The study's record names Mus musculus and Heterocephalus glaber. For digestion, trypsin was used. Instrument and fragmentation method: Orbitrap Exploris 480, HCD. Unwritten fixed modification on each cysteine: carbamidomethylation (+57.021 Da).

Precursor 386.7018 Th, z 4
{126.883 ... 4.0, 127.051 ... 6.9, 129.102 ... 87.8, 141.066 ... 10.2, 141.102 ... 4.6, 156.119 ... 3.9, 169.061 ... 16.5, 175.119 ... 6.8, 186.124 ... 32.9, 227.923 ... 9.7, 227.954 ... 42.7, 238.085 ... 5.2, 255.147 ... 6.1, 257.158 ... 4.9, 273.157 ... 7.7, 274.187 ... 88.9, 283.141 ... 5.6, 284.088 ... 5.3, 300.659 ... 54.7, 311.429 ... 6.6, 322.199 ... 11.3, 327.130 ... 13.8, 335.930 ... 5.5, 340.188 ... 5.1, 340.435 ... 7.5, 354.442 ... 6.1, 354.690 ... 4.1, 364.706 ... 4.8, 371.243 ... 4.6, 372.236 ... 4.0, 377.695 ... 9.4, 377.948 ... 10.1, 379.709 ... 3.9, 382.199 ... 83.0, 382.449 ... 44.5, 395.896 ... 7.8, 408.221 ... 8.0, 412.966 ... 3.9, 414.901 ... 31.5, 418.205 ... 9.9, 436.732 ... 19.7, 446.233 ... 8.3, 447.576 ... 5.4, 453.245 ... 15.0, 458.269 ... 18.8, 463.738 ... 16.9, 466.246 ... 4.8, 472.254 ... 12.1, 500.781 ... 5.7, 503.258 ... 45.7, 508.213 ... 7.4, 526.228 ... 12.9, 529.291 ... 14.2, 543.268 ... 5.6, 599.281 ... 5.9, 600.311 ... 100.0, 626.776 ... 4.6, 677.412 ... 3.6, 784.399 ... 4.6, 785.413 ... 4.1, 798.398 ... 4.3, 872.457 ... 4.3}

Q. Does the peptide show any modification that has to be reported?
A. No modification to report.

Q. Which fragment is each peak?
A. 175.119 is y1; 274.187 is y2; 446.233 is y4; 503.258 is y5; 600.311 is y6; 300.659 is y6++; 364.706 is y7++; 872.457 is y9; 436.732 is y9++; 500.781 is y10++; 529.291 is y11++; 395.896 is y12+++; 414.901 is y13+++; 311.429 is y13++++; 453.245 is y14+++; 340.188 is y14++++; 472.254 is y15+++; 354.442 is y15++++; 257.158 is y2-NH3; 169.061 is b2-H2O; 284.088 is b3-H2O; 526.228 is b6-H2O; 463.738 is b10-H2O++; 382.199 is p-H2O++++; 382.449 is p-NH3++++; 186.124 is internal-GK; 255.147 is internal-GKS-H2O; 273.157 is internal-GKS; 327.130 is internal-PGGD; 371.243 is internal-GKGK; 354.690 is y15++++ 13C

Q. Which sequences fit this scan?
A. EGDGKGKSGKPGGDVR, 99%